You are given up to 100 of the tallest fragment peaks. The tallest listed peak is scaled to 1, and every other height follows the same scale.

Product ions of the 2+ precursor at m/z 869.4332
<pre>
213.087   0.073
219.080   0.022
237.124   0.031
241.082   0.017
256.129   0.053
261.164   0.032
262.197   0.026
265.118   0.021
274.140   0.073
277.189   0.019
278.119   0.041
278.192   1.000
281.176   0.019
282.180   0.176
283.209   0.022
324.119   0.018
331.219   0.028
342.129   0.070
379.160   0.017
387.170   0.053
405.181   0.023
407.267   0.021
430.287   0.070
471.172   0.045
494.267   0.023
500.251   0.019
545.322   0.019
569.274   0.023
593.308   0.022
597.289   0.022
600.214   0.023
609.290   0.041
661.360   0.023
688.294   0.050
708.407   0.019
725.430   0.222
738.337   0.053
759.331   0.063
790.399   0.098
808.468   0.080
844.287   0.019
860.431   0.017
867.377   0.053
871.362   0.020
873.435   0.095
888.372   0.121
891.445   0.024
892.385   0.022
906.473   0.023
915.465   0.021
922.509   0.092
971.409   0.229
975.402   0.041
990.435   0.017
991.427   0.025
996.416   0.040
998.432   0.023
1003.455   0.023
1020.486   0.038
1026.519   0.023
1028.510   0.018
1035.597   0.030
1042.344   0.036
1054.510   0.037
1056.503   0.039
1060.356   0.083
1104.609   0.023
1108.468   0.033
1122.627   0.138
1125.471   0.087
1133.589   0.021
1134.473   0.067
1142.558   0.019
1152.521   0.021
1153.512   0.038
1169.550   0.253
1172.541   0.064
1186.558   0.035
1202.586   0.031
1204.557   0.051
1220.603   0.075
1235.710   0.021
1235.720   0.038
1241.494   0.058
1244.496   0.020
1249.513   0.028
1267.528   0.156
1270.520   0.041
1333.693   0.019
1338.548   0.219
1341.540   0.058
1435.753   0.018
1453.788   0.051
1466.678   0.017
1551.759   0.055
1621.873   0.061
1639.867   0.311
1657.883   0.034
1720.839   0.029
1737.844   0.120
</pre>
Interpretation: SVSMLSLNT[Phospho]PNSNR[Label:13C(6)]K[Label:2H(4)]
Estimated probability: 99%
Other possibilities: n/a
PTMs: phosphorylation on T9, a heavy SILAC label on R14 and a SILAC label on K15
Molecular formula: C61[13C]6H115[2H]4N22O27PS
Calculated mass: 1736.8526 Da
Protein: Protein ECT2 (ECT2, Q9H8V3)
Organism: Homo sapiens
Neutral mass: 1736.852 Da
Residues whose order the peaks leave open: S1-V2, S6-L7, N8-T9, P10-K15
Identified fragments:
256.129 b3-18
274.140 b3
387.170 b4-18
405.181 b4
500.251 b5-18
708.407 y6-17
725.430 y6
808.468 y7-98
860.431 precursor-18^2
915.465 b9-98
922.509 y8-98
996.416 b9-17
1003.455 y8-17
1020.486 y8
1035.597 y9-98
1122.627 y10-98
1202.586 y10-18
1220.603 y10
1235.710 y11-98
1333.693 y11
1453.788 y13-98
1551.759 y13

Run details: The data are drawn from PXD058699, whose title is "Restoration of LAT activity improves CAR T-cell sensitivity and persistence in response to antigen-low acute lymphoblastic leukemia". Material from Homo sapiens was analysed. The digest was prepared with trypsin. Instrument | Q Exactive HF-X. Fragments with a clear isotope pattern were recalculated as singly charged ions.